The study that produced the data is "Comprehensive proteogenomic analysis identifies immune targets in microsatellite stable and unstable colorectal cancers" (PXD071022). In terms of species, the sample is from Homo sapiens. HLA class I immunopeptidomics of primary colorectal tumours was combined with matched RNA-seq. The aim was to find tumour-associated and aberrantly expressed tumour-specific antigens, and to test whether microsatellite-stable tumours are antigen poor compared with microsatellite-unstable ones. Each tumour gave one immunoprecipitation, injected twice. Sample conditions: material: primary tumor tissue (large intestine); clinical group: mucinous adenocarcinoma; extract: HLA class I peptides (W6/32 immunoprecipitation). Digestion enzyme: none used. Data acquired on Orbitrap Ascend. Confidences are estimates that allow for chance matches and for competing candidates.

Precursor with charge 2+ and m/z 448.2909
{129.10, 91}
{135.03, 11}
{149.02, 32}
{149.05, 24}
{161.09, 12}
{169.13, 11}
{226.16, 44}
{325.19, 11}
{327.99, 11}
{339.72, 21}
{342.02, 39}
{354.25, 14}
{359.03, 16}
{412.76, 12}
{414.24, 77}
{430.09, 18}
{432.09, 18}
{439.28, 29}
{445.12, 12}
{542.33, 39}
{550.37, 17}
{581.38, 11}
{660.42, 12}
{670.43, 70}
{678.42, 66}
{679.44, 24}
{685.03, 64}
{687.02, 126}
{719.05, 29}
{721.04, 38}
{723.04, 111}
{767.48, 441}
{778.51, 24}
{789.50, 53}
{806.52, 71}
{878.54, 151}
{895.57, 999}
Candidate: KPKKPVGAA
How sure: 99%
Intensity explained: 66% | Bond coverage: 6 of 8 | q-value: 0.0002 | Organism: Homo sapiens
Marked peaks:
parent: 895.57
y8: 767.48
y5: 414.24
b8: 806.52
y7: 670.43
b8-NH3: 789.50
b2: 226.16
y6: 542.33
parent-H2O^2: 439.28
int(PKKPV): 550.37
b3: 354.25
y2: 161.09
int(PVGA): 325.19